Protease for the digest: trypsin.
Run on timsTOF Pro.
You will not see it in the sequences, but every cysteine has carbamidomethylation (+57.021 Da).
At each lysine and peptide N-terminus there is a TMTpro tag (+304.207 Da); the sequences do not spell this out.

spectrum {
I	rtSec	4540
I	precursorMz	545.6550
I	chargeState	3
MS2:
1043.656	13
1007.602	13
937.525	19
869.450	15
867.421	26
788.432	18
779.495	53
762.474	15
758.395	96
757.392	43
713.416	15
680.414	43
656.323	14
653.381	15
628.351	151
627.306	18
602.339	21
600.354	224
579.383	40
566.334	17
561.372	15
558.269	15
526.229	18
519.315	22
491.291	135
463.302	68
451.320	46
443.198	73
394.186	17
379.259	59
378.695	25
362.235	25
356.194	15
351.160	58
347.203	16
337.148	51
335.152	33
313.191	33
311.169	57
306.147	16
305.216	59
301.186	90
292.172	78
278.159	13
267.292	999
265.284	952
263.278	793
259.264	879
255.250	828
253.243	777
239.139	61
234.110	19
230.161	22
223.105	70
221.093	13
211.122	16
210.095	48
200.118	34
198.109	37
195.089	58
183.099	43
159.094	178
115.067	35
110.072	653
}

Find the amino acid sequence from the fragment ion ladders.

With a charge of 3+, the precursor at m/z 545.6550 amounts to 1633.943 Da as a neutral molecule.

y ladder (C-terminus first), start = water + proton (19.018):
y1 451.320: +432.302 = K(+304.21)
y2 579.383: +128.063 = Q
y3 680.414: +101.031 = T
y4 779.495: +99.081 = V
y6 1007.602: +228.107 = a gap (could be D + L/I, or E + V, or M + P, in either order)
Last y ion to MH+: 627.35 = a gap (could be H + W, after taking off the terminal +304.21, in either order)

b series, read from the N-terminus, beginning at a proton (1.007):
b1 491.291: +490.284 = W with the terminal +304.21
b2 628.351: +137.060 = H
b3 757.392: +129.041 = E

From b 757.392, y 779.495 and the neutral mass: 99.07 = V

The peptide that matches is WHEVVTQK, with a calculated mass of 1633.944 Da.

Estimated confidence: very high
Fragment ions: y1 at 451.320; y2 at 579.383; y3 at 680.414; y4 at 779.495; y6 at 1007.602; b1 at 491.291; b2 at 628.351; b3 at 757.392; y4-NH3 at 762.474; b5-H2O at 937.525; a1 at 463.302; a2 at 600.354; imm(H) at 110.072; imm(W) at 159.094; cleaved tag at 305.216